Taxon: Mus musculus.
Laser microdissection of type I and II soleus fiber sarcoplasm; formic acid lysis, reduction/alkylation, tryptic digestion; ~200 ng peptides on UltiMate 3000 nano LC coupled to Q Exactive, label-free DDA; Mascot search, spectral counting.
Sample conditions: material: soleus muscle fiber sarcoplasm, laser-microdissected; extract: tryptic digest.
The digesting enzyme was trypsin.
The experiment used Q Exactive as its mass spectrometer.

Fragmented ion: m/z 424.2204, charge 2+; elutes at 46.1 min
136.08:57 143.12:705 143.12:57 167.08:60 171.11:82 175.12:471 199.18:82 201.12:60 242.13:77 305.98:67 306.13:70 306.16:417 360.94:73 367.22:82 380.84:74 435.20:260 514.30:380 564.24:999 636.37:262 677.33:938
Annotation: a2 143.12 | b2 171.11 | y1 175.12 | y2 306.16 | y3 435.20 | y4 564.24 | y5 677.33
Peptide: GLLEEMR - 99%
Calculated mass: 846.4269 Da; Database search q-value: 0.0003; Neutral mass: 846.426 Da; Termini: one end was not made by the enzyme